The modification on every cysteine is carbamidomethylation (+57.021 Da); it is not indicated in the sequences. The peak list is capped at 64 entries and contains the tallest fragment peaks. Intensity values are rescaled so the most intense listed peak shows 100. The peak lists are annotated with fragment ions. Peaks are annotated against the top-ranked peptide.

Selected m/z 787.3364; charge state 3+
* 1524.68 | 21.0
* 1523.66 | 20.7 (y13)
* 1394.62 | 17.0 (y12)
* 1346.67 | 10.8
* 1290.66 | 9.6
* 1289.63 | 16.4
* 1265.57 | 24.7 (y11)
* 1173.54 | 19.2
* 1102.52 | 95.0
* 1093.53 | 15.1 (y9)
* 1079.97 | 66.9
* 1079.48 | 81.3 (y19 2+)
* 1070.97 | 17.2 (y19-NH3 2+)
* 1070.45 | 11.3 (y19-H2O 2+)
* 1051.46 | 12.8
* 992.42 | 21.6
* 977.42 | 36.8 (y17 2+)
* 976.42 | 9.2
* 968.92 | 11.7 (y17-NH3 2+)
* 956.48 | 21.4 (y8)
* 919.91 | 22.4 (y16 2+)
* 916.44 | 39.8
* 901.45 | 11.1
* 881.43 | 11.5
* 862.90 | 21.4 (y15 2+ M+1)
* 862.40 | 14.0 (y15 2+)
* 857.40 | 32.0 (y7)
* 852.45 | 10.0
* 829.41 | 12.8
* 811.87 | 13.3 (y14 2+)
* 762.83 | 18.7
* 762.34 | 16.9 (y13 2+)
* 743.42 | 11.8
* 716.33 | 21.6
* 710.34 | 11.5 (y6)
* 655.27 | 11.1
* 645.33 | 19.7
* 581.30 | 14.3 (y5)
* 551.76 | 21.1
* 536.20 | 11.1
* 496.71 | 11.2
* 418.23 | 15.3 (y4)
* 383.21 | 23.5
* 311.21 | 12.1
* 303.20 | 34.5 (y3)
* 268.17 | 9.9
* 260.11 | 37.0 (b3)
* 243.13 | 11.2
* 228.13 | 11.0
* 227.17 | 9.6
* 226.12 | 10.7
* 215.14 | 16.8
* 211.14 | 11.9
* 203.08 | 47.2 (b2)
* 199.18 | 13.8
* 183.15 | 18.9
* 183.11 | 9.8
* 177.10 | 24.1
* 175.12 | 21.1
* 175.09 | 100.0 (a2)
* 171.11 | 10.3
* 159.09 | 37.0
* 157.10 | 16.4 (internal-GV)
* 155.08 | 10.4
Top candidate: AMGFDDTVEEGDHVFEYDGVK - confident, 99%
Modified residues: none
Chemical formula: C103H146N24O38S
Precursor mass error: -3.3 ppm
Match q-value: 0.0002
Protein match: Protein aq_1857 (aq_1857, O67709)
Precursor neutral mass: 2358.987 Da
Cleavage: one end was not made by the enzyme
Order not fixed by the main ion series: A1-M2, G11-D12, G19-K21

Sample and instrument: The material is from Aquifex aeolicus. Conditions of this sample: strain: VF5; material: cells; medium: SME mineral medium with thiosulfate under H2/CO2; time: late exponential phase; extract: total protein extract (5% SDS), S-Trap digestion. The proteins underwent trypsin digestion. Recorded with HCD fragmentation (instrument: Q Exactive).